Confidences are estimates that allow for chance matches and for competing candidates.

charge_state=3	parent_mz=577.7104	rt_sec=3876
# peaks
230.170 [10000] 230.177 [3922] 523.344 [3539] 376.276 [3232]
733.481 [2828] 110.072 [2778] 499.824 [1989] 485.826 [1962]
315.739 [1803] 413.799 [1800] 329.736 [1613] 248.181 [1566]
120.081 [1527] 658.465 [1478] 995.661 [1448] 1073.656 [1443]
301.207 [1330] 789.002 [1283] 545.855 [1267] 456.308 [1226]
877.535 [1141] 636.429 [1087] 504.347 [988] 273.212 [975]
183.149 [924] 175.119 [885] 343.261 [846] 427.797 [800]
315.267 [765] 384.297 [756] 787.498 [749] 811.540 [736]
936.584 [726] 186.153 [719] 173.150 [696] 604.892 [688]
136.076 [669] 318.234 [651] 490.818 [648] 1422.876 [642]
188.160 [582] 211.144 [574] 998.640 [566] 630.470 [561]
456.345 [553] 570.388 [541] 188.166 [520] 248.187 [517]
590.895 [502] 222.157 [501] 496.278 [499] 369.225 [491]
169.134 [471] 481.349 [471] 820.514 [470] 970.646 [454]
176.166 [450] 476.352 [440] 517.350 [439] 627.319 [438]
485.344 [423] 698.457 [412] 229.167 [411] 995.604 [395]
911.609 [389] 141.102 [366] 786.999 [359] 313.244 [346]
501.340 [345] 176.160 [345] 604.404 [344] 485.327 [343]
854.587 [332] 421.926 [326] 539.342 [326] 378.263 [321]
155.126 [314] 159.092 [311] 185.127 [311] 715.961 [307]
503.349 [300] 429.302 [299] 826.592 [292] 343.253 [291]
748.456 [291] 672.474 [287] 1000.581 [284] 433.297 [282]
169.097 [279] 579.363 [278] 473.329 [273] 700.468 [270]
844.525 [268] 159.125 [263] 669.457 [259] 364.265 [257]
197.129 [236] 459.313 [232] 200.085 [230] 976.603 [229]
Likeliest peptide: [+229.1629]-AK[+229.1629]PVGSPLFK[+229.1629] (prob. 99%)
Molecular formula: C74[13C]12H142N15[15N]3O18
Calculated monoisotopic mass: 1730.1063 Da
Error: +1.8 ppm
Matched intensity: 46%
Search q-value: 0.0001
Source protein: PHD finger protein 3 (PHF3, Q92576)
Position in protein: 278-287
Observed mass: 1730.109 Da
Fragment assignments: 230.170 = intact tag | 523.344 = y2 | 376.276 = y1 | 733.481 = y4 | 499.824 = b6 2+ | 329.736 = b2 2+ | 120.081 = F immonium | 658.465 = b2 | 1073.656 = y8 | 301.207 = b1 | 456.308 = b5 2+ | 877.535 = y6 | 636.429 = y3 | 273.212 = a1 | 427.797 = b4 2+ | 604.892 = b8 2+ | 490.818 = b6-H2O 2+ | 998.640 = b6 | 630.470 = a2 | 820.514 = y5 | 970.646 = a6 | 911.609 = b5 | 854.587 = b4 | 539.342 = b7-H2O 2+ | 378.263 = b3 2+ | 715.961 = y9 2+ | 826.592 = a4 | 976.603 = y7

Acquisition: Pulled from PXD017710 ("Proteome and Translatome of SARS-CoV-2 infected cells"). Derived from Homo sapiens. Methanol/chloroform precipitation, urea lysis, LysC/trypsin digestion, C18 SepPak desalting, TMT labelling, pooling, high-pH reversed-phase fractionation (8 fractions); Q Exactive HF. Conditions of this sample: run type: fraction series; material: cells; fraction: 8. The protease used was trypsin. Measured on Q Exactive HF (HCD).